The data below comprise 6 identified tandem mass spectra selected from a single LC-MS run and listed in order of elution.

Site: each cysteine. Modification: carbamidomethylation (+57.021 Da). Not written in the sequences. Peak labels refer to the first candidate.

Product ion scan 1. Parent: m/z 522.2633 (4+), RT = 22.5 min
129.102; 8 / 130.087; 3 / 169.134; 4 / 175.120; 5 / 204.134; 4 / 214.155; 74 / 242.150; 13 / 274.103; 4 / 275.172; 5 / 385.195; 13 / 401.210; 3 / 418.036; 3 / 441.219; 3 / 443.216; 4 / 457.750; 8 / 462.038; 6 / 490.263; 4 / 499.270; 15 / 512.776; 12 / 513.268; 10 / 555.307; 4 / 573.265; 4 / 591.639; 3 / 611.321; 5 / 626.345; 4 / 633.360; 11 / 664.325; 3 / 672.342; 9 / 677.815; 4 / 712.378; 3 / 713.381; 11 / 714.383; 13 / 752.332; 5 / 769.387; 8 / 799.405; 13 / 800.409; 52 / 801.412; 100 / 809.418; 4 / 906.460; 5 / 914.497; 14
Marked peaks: 204.134 [y2+ +GK], 275.172 [y3+ +A], 633.360 [y7+], 611.321 [y13++], 591.639 [y18+++], 672.342 [y21+++ +GGQ], 752.332 [b8+], 677.815 [b14++], 129.102 [y1-H2O+], 130.087 [y1-NH3+], 809.418 [y17-H2O++]
ID: AGGQHVDSIGHGTHVSGTIAGK (90%)
Elemental formula: C87H140N30O30
Monoisotopic mass: 2085.0352 Da
Intensity explained: 13%
Backbone bonds with an ion: 8 of 21
Protein: Alkaline protease 1 (alp1, P12547)
Position in protein: 183-204
Residues the ladder does not order: G2-Q4, H5-S8, G10-H14, S16-I19, G21-K22

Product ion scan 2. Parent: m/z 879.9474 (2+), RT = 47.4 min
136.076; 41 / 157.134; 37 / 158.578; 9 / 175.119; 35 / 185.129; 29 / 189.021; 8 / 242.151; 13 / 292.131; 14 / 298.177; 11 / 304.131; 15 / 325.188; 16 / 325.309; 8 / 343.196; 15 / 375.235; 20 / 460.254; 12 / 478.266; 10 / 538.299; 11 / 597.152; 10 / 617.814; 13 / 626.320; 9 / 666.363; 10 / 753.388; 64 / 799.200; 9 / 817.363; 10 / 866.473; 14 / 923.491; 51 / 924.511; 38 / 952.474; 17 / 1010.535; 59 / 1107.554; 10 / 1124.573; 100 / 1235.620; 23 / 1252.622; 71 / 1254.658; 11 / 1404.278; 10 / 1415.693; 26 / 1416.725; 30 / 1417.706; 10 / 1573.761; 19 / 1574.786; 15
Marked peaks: 175.119 [y1+ +R], 375.235 [y3+ +TV], 538.299 [y4+ +Y], 666.363 [y5+ +Q], 753.388 [y6+ +S], 866.473 [y7+ +L], 923.491 [y8+ +G], 1010.535 [y9+ +S], 1124.573 [y10+ +N], 1252.622 [y11+ +Q], 1415.693 [y12+ +Y], 1573.761 [y14+ +GT], 185.129 [b2+ +AI], 242.151 [b3+ +G], 343.196 [b4+ +T], 1107.554 [y10-NH3+], 1235.620 [y11-NH3+], 617.814 [y11-H2O++], 325.188 [b4-H2O+], 157.134 [a2+], 292.131 [internal-YQ], 136.076 [Imm-Y]
ID: AIGTYQNSGLSQYTVR via the M+1 peak (99%)
Elemental formula: C76H120N22O26
Monoisotopic mass: 1756.8744 Da
Intensity explained: 74%
Backbone bonds with an ion: 13 of 15
Protein: alkaline phosphatase (AO090012000725, Q2UC62)
Position in protein: 512-527
Residues the ladder does not order: A1-I2, T14-V15

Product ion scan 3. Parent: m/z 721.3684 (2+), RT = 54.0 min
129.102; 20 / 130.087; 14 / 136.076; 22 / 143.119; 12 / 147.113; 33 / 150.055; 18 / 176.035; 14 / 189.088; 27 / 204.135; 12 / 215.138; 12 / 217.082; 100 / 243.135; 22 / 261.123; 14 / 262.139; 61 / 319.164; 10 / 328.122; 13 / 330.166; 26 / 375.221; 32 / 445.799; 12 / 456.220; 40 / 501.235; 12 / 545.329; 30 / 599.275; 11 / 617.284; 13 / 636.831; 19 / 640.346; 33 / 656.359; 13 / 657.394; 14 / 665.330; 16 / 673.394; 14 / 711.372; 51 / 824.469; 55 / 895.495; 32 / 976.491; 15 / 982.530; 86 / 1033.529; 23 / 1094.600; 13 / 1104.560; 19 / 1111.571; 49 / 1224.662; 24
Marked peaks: 147.113 [y1+ +K], 204.135 [y2+ +G], 319.164 [y3+ +D], 456.220 [y4+ +H], 640.346 [y6+ +AI], 711.372 [y7+ +A], 824.469 [y8+ +L], 895.495 [y9+ +A], 982.530 [y10+ +S], 1111.571 [y11+ +E], 1224.662 [y12+ +I], 217.082 [b2+ +SE], 330.166 [b3+ +I], 617.284 [b6+ +ESA], 129.102 [y1-H2O+], 130.087 [y1-NH3+], 599.275 [b6-H2O+], 1104.560 [b11-H2O+], 189.088 [a2+], 215.138 [internal-EI-CO], 243.135 [internal-EI]
ID: SEIESALAAIHDGK via the M+1 peak (99%)
Elemental formula: C61H101N17O23
Monoisotopic mass: 1439.7256 Da
Intensity explained: 65%
Backbone bonds with an ion: 11 of 13
Protein: Ribonuclease T2 (rntB, P10281)
Position in protein: 189-202
Residues the ladder does not order: S1-E2, A9-I10

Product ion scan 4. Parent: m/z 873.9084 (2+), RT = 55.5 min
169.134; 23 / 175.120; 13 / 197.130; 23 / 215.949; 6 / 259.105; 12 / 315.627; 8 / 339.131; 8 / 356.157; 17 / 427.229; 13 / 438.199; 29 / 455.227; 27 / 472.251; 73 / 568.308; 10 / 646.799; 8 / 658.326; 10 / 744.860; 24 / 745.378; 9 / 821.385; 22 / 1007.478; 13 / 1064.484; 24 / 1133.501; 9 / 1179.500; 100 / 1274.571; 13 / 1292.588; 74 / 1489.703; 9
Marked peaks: 175.120 [y1+ +R], 472.251 [y4+ +PEA], 658.326 [y6+ +AD], 821.385 [y7+ +Y], 1007.478 [y8+ +W], 1064.484 [y9+ +G], 1179.500 [y10+ +N(+0.98)], 1292.588 [y11+ +I], 646.799 [y11++], 744.860 [y13++ +PV], 259.105 [b3+ +SGN], 356.157 [b4+ +P], 455.227 [b5+ +V], 568.308 [b6+ +I], 1274.571 [y11-H2O+], 339.131 [b4-NH3+], 438.199 [b5-NH3+], 427.229 [a5+], 169.134 [internal-PV-CO], 197.130 [internal-PV]
ID: SGNPVIN(+0.98)GWYADPEAR (99%)
Elemental formula: C77H111N21O26
Monoisotopic mass: 1745.8009 Da
Intensity explained: 93%
Backbone bonds with an ion: 10 of 15
Protein: DNA, SC003 (AO090003000239, Q2ULW8)
Position in protein: 37-52
Residues the ladder does not order: S1-N3, A11-D12, P13-A15

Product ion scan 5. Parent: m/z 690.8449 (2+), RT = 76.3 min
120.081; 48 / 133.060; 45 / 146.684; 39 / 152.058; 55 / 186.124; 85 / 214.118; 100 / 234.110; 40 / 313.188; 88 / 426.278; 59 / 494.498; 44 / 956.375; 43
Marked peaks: 133.060 [y1+ +N], 234.110 [y2+ +T], 214.118 [b2+ +NV], 313.188 [b3+ +V], 426.278 [b4+ +L], 186.124 [a2+], 120.081 [Imm-F]
ID: NVVLFIGDGMTTN (90%)
Elemental formula: C60H97N15O20S
Monoisotopic mass: 1379.6755 Da
Intensity explained: 72%
Backbone bonds with an ion: 5 of 12
Protein: alkaline phosphatase (AO090012000725, Q2UC62)
Position in protein: 165-177
Residues the ladder does not order: N1-V2, F5-T11

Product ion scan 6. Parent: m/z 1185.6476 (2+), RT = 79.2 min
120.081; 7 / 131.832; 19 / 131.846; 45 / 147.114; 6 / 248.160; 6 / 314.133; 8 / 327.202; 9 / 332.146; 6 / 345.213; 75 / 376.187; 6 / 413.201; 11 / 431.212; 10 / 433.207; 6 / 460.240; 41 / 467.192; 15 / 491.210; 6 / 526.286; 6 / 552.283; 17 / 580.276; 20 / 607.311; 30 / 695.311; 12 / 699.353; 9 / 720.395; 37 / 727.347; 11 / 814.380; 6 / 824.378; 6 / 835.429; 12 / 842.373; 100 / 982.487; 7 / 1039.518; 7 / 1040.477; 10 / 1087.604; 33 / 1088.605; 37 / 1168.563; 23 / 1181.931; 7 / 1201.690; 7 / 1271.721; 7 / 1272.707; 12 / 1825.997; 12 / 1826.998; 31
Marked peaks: 147.114 [y1+ +K], 1087.604 [y11+], 1271.721 [y13+ +AL], 1825.997 [y18+], 332.146 [b3+ +TET], 431.212 [b4+ +V], 314.133 [b3-H2O+], 413.201 [b4-H2O+], 526.286 [b5-H2O+], 1088.605 [y11+ isotope], 1826.998 [y18+ isotope]
ID: TETVLPENTLALPGTDLASSIVK via the M+1 peak (85%)
Elemental formula: C104H177N25O37
Monoisotopic mass: 2368.2737 Da
Intensity explained: 23%
Backbone bonds with an ion: 6 of 22
Protein: SspA (sspA, C5H8J4)
Position in protein: 159-181
Residues the ladder does not order: T1-T3, P6-L10, A11-L12, P13-V22

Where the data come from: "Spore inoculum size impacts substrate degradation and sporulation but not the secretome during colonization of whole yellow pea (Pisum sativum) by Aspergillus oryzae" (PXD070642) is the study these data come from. Organisms in this study: Lathyrus oleraceus and Aspergillus oryzae RIB40. Aqueous extracts of colonized peas; SDC lysis, TCEP/CAA reduction-alkylation, Lys-C/trypsin digestion, C18 cleanup; nanoLC C18 85 min gradient, Orbitrap Exploris 480 DDA HCD, technical triplicates. Sample details: material: aqueous extract of colonized pea; time: 7 days; medium: whole yellow pea (solid-state fermentation). The peptides result from digestion with trypsin. The data come from Orbitrap Exploris 480.